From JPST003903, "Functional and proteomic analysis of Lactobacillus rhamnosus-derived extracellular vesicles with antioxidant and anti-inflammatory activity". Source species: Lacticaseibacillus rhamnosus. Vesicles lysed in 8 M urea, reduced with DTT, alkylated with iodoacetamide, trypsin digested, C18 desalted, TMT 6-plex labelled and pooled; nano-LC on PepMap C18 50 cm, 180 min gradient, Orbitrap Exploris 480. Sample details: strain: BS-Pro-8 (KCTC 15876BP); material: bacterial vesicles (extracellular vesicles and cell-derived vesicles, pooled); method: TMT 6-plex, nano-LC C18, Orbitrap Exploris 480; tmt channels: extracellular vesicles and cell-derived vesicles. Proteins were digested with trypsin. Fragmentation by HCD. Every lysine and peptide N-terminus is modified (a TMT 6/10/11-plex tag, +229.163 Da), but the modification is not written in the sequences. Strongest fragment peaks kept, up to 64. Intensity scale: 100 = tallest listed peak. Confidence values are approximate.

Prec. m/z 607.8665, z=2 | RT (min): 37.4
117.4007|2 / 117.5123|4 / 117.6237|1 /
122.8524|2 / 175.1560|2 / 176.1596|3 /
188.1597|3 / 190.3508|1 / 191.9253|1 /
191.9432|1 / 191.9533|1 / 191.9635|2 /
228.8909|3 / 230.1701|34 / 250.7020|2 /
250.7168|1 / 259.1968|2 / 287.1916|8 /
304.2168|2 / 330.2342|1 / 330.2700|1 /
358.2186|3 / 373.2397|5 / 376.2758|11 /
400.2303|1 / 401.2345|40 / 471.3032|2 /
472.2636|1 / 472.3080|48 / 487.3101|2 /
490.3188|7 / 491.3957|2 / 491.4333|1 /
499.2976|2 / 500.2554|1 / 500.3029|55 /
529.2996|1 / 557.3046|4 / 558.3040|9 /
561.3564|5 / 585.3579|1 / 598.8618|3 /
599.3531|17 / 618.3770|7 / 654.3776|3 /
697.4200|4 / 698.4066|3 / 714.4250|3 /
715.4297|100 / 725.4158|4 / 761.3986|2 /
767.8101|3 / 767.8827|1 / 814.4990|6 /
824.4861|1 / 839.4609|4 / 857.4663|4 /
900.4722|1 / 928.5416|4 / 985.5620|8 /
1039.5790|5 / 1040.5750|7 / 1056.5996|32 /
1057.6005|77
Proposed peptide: GNVPGANK (confidence 99%)
Modifications: only the fixed ones; Molecular formula: C47[13C]8H93N13[15N]2O15; Cleavages seen: 7 of 7; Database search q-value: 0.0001; From protein: Large ribosomal subunit protein uL3 (rplC, A0AAX0K0T1); Residues: 190-197; Protein's organism: Lacticaseibacillus rhamnosus; Neutral mass: 1213.718 Da; Stretches of unproven order: none
Annotated peaks: {"230.1701": "cleaved tag", "259.1968": "a1", "287.1916": "b1", "358.2186": "y5^2", "373.2397": "a2", "376.2758": "y1", "401.2345": "b2", "472.3080": "a3", "490.3188": "y2", "500.3029": "b3", "561.3564": "y3", "598.8618": "precursor-H2O^2", "599.3531": "precursor-NH3^2", "618.3770": "y4", "654.3776": "b5", "697.4200": "a6", "698.4066": "y5-NH3", "715.4297": "y5", "725.4158": "b6", "814.4990": "y6", "839.4609": "b7", "928.5416": "y7"}